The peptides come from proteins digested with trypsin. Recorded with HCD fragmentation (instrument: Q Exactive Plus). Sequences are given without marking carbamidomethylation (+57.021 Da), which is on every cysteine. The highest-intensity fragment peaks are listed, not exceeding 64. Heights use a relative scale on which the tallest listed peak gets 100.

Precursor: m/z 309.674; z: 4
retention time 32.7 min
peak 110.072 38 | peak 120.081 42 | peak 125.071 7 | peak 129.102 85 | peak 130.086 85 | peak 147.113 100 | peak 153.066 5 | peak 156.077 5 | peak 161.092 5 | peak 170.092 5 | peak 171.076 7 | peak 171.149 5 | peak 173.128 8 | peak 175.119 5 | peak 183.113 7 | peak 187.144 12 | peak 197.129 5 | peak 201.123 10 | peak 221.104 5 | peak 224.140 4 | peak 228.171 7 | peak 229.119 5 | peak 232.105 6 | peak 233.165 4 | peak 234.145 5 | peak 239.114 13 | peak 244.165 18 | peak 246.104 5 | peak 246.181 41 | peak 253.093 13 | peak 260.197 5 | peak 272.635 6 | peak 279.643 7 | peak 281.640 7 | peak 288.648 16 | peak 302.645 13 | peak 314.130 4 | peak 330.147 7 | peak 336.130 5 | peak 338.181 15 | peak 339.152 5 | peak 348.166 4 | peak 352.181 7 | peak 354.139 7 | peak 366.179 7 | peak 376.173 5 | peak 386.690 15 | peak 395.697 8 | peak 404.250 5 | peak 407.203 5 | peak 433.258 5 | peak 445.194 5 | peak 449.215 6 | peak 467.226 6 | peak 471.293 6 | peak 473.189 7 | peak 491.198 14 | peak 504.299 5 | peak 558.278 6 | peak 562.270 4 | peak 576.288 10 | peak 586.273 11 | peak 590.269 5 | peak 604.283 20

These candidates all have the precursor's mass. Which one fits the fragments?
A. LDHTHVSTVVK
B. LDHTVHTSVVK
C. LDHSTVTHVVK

Answer: A
Matched b and y fragment ions: 10 for A, 7 for B and 5 for C.

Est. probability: 99%
Interpreted peaks: y1 (147.113) | y2 (246.181) | y3^2+ (173.128) | b2 (229.119) | b3 (366.179) | b4 (467.226) | b5 (604.283) | b5^2+ (302.645) | b6^2+ (352.181) | b7^2+ (395.697) | y1-H2O (129.102) | y1-NH3 (130.086) | y2-H2O (228.171) | b3-H2O (348.166) | b4-H2O (449.215) | b5-H2O (586.273) | b7-H2O^2+ (386.690) | a2 (201.123) | a3 (338.181) | a5 (576.288) | int. HT-H2O (221.104) | int. HT (239.114) | int. DH (253.093) | int. DHT-H2O (336.130) | int. DHT (354.139) | int. HTH (376.173) | int. DHTH (491.198) | imm. H (110.072)